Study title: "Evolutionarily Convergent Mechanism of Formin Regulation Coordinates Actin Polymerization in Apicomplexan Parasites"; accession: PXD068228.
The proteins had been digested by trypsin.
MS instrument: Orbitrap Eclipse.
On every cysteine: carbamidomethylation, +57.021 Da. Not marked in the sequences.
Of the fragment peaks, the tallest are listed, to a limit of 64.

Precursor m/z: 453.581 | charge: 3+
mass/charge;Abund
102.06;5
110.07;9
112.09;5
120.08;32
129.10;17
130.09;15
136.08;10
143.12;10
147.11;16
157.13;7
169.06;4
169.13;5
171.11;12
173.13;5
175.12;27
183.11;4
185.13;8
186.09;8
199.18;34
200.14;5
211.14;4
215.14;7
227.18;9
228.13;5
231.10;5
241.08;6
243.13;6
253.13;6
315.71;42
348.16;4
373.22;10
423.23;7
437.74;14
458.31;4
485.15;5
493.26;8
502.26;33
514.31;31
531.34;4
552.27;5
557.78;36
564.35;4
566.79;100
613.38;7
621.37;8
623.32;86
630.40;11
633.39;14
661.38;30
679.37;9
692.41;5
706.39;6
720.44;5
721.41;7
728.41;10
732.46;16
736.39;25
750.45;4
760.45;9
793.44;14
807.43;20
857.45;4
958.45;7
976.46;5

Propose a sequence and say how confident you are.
{"LLEEEDVSLRR": "near certain"}

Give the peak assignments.
y9^2 566.79
y10^2 623.32
y5^2 315.71
y9-H2O^2 557.78
a2 199.18
y8^2 502.26
y4-NH3 514.31
y1 175.12
y7^2 437.74
y5 630.40
y6-NH3 728.41
y6^2 373.22
b2 227.18
y8-H2O^2 493.26
y5-NH3 613.38
internal LE-CO 215.14
internal LE 243.13
imm. R-NH3 112.09
imm. E 102.06
y7-NH3 857.45
y4 531.34
Likely also present: VAIAEFEK (2+), giving y1 147.11, b2 171.11, y3 423.23, y4 552.27, y6 736.39, y7 807.43